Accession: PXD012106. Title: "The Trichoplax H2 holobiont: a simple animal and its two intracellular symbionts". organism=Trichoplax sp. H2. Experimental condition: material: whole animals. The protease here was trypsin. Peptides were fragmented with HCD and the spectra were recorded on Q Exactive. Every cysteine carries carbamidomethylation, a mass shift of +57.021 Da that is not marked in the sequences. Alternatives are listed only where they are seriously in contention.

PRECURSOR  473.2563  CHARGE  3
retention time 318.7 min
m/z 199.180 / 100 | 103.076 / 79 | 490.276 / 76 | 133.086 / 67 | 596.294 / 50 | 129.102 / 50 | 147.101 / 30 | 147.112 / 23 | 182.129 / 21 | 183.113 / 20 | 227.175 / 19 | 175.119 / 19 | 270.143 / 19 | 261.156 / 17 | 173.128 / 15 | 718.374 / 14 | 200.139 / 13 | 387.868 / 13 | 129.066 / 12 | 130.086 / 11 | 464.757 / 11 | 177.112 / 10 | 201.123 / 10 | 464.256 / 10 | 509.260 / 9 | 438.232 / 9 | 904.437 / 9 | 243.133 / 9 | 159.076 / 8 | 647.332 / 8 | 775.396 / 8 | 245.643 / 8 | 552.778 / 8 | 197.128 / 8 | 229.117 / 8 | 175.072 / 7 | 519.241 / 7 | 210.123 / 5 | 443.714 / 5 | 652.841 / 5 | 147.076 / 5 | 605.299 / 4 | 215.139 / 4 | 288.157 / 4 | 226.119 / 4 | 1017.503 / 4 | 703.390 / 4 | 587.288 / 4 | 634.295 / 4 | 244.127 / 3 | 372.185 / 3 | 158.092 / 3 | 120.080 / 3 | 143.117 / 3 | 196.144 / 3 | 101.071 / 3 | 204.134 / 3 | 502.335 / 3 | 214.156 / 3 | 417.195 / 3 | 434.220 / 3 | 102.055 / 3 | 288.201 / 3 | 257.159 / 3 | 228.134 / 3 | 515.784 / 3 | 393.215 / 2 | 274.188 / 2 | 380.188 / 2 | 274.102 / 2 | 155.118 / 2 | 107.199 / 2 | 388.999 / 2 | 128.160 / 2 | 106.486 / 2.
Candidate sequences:
1) IISSLEQKEENK (0.99)
Modified residues: none
Molecular formula: C60H104N16O23
Calculated monoisotopic mass: 1416.7460 Da
Mass error: +0.7 ppm
Share of listed intensity explained: 40%
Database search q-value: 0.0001
Peak labels: y1 = 147.11, y2 = 261.16, y4 = 519.24, y5 = 647.33, y6 = 775.40, y7 = 904.44, y8^2+ = 509.26, y9^2+ = 552.78, y10^2+ = 596.29, y11^2+ = 652.84, b2 = 227.18, y1-H2O = 129.10, y1-NH3 = 130.09, y2-NH3 = 244.13, y3-H2O = 372.19, y7-H2O^2+ = 443.71, y10-H2O^2+ = 587.29, a2 = 199.18, internal-ISS-H2O = 270.14, internal-ISS = 288.16, internal-SSLE = 417.20, Q immonium = 101.07, E immonium = 102.06